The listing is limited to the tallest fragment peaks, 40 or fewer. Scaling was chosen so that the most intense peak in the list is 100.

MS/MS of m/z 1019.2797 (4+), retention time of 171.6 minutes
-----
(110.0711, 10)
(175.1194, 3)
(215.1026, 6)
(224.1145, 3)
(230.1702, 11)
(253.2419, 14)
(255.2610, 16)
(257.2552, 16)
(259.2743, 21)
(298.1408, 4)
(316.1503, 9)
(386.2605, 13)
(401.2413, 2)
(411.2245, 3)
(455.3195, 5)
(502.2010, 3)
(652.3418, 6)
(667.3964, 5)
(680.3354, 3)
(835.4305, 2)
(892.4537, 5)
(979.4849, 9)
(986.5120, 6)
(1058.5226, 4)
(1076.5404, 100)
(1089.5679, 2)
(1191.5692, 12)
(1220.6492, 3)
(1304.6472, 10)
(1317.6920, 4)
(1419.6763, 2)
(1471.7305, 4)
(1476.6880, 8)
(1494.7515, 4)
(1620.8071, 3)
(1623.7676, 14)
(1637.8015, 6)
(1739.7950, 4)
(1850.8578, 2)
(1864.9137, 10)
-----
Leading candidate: VDTINHPK[TMT6plex]PDFGDISK[TMT6plex]LDFGDIDPSGEMIVSTR
Estimated probability: 90%
Mods: a TMT 6/10/11-plex tag on K8 and a TMT 6/10/11-plex tag on K16; Elemental formula: C174[13C]8H287N43[15N]2O58S; Precursor error: +1.9 ppm; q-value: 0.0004; Species: Mytilus galloprovincialis; Neutral mass: 4073.090 Da; Order not shown by the fragments: V1-D2, I4-H6, P7-D18, E27-T32
Ions assigned: 175.1194: y1, 835.4305: y7, 892.4537: y8, 979.4849: y9, 1076.5404: y10, 1191.5692: y11, 1304.6472: y12, 1419.6763: y13, 1476.6880: y14, 1623.7676: y15, 215.1026: b2, 316.1503: b3, 680.3354: b6, 1058.5226: y10-18, 298.1408: b3-18, 411.2245: b4-18, 652.3418: a6, 401.2413: internal-IVST, 455.3195: internal-PK[TMT6plex], 667.3964: internal-PK[TMT6plex]PD, 110.0711: imm H, 230.1702: cleaved tag

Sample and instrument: Sample species: Mytilus galloprovincialis. The sample was digested using trypsin. These spectra were measured on LTQ Orbitrap Elite.